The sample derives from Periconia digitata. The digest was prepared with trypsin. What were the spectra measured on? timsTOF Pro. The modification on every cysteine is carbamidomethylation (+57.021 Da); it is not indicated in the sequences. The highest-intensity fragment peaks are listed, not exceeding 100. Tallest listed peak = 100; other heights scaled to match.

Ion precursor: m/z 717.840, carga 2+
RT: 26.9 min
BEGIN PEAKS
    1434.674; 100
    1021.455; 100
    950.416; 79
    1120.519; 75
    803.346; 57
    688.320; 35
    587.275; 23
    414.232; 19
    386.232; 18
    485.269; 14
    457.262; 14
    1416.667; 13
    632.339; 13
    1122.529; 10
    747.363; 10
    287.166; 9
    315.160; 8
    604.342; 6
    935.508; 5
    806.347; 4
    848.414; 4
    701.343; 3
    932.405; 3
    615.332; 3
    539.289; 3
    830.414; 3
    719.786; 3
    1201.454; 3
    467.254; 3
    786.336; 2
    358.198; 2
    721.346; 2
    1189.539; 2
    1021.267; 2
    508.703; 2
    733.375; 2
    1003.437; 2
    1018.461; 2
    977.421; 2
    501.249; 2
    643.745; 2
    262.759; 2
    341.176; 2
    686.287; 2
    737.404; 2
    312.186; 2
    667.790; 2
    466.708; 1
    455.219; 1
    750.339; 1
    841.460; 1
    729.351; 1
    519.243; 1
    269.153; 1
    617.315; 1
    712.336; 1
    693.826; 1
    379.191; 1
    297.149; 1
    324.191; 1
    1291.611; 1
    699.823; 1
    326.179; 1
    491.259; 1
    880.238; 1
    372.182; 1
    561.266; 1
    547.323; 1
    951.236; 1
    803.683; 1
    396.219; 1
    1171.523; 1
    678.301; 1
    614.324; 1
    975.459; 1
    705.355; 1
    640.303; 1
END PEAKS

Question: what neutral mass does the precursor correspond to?
1433.665 Da, found by subtracting 1.00728 from the m/z and multiplying the difference by 2.

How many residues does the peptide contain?
14 amino acid residues.

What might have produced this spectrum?
GSGIVAFDTPEDAR 0.99

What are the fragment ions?
b4-H2O (297.149) | b4 (315.160) | b5-H2O (396.219) | b5 (414.232) | y8-H2O^2 (466.708) | b6-H2O (467.254) | b6 (485.269) | y5 (587.275) | a7 (604.342) | b7-H2O (614.324) | y11^2 (617.315) | b7 (632.339) | y6 (688.320) | b8-H2O (729.351) | b8 (747.363) | y7 (803.346) | b9-H2O (830.414) | b9 (848.414) | y8-H2O (932.405) | y8 (950.416) | y9-H2O (1003.437) | y9 (1021.455) | y10 (1120.519) | b12-H2O (1171.523) | b12 (1189.539) | precursor (1434.674)

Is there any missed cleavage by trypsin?
No missed sites.

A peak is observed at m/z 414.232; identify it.
At m/z 414.232 the ion is b5, which denotes the first 5 residues (GSGIV), charge 1+.